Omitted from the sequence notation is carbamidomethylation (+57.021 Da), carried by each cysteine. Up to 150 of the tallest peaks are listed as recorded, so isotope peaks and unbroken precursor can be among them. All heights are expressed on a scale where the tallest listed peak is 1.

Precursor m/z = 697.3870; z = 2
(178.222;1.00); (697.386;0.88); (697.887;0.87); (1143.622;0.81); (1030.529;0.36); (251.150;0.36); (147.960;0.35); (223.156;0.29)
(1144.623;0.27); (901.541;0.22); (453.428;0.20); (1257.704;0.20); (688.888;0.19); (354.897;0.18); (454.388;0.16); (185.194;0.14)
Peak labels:
y9	1030.529
y10 +I	1143.622
b2 +HL	251.150
a2	223.156
p++	697.386
p++ isotope	697.887
y10 isotope	1144.623
Shortlist:
#1 HLIGK(gg)SGANINR, 0.60

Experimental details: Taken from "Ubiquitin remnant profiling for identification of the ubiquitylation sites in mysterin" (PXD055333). Sample source (organism): Homo sapiens. Conditions of this sample: strain: HEK293T; material: cells; genotype: mysterin RZ finger mutant (H4509A) overexpression; extract: K-ε-GG ubiquitin remnant peptide enrichment. Digestion enzyme: trypsin. Instrument: Orbitrap Fusion Lumos, HCD.